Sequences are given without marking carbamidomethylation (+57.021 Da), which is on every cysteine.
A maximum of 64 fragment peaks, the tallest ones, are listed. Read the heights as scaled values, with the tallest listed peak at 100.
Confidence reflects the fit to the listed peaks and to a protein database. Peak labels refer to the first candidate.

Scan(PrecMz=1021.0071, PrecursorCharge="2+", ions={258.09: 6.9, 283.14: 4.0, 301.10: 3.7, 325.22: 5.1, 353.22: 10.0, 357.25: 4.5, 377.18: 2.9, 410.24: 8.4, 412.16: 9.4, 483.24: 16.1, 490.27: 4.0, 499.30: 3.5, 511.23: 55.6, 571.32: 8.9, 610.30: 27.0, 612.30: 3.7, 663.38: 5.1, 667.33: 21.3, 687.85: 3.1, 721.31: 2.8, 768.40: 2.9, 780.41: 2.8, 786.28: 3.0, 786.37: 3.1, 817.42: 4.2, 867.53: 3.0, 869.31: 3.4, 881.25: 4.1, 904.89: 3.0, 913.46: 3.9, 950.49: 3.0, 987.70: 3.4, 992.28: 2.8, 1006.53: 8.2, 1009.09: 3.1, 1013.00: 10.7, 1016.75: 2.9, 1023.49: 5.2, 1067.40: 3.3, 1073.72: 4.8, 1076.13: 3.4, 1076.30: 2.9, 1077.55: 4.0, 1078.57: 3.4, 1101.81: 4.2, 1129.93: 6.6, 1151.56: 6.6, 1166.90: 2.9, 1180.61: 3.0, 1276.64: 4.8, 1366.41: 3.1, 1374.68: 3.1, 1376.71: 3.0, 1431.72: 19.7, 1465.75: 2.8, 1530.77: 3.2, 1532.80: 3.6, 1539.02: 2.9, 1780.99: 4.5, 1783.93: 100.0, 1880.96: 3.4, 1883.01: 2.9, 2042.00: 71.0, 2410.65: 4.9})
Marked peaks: 1783.93 y17; 511.23 b5; 610.30 b6; 667.33 b7; 1431.72 y13; 483.24 a5; 412.16 b4; 410.24 int(PGVVG); 1006.53 y8; 258.09 b2; 663.38 y5; 817.42 b9-H2O; 1077.55 y9; 499.30 y4-NH3; 1530.77 y14; 687.85 y12(2+); 1374.68 y12
First choice: (+26)-CAPGVVGPAEADIDFDIIR
Confidence: 0.40
Alternative assignments: something unlisted 0.60
Observed mass: 2040.000 Da

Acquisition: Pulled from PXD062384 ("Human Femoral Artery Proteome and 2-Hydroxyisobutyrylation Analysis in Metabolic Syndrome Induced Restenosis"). Biological source: Homo sapiens. The peptides result from digestion with trypsin. What were the spectra measured on? timsTOF Pro. Fragments with a clear isotope pattern were recalculated as singly charged ions.